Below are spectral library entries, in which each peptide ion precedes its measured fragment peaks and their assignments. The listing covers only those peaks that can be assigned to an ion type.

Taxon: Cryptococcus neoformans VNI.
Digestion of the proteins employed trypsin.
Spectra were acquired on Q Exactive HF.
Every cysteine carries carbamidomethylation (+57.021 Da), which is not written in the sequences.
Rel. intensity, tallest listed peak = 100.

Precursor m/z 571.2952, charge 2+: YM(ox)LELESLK
moz:84.081 relInt:4 id:imm(K-NH3)
moz:86.097 relInt:57 id:imm(L/I)
moz:129.102 relInt:12 id:y1-H2O
moz:130.086 relInt:7 id:y1-NH3
moz:136.076 relInt:100 id:imm(Y)
moz:147.113 relInt:25 id:y1
moz:243.134 relInt:4 id:LE internal
moz:247.108 relInt:24 id:b2-CH4SO
moz:260.197 relInt:6 id:y2
moz:311.106 relInt:71 id:b2
moz:347.228 relInt:24 id:y3
moz:424.189 relInt:15 id:b3
moz:457.762 relInt:4 id:y8-CH4SO++
moz:476.271 relInt:12 id:y4
moz:489.761 relInt:7 id:y8++
moz:539.294 relInt:30 id:prec-CH4SO++
moz:553.231 relInt:6 id:b4
moz:589.355 relInt:21 id:y5
moz:718.397 relInt:23 id:y6
moz:831.481 relInt:52 id:y7
ID confidence: high, 99%

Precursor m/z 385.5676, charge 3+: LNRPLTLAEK
moz:70.066 relInt:9 id:imm(P)
moz:74.061 relInt:6 id:y1++
moz:84.081 relInt:6 id:imm(K-NH3)
moz:86.097 relInt:100 id:imm(L/I)
moz:102.055 relInt:4 id:imm(E)
moz:129.102 relInt:7 id:y1-H2O
moz:130.087 relInt:6 id:y1-NH3
moz:147.113 relInt:13 id:y1
moz:258.145 relInt:7 id:y2-H2O
moz:276.156 relInt:7 id:y2
moz:347.193 relInt:19 id:y3
moz:460.276 relInt:11 id:y4
moz:512.301 relInt:5 id:y9-H2O++
moz:521.305 relInt:18 id:y9++
moz:561.324 relInt:9 id:y5
moz:594.369 relInt:3 id:b5
moz:695.420 relInt:4 id:b6
ID confidence: high, 99%

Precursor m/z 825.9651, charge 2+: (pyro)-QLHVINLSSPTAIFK
moz:70.066 relInt:18 id:imm(P)
moz:72.081 relInt:33 id:imm(V)
moz:84.081 relInt:5 id:imm(K-NH3)
moz:86.097 relInt:87 id:imm(L/I)
moz:101.071 relInt:8 id:imm(Q)
moz:110.072 relInt:7 id:imm(H)
moz:120.081 relInt:28 id:imm(F)
moz:129.102 relInt:10 id:y1-H2O
moz:147.113 relInt:28 id:y1
moz:201.124 relInt:9 id:LS internal
moz:276.169 relInt:6 id:y2-H2O
moz:294.181 relInt:39 id:y2
moz:334.187 relInt:9 id:a3
moz:362.182 relInt:87 id:b3
moz:407.265 relInt:9 id:y3
moz:433.256 relInt:35 id:a4
moz:461.250 relInt:100 id:b4
moz:546.338 relInt:8 id:a5
moz:574.334 relInt:39 id:b5
moz:676.400 relInt:10 id:y6
moz:688.377 relInt:16 id:b6
moz:763.434 relInt:6 id:y7
moz:801.462 relInt:8 id:b7
moz:850.461 relInt:8 id:y8
ID confidence: high, 99%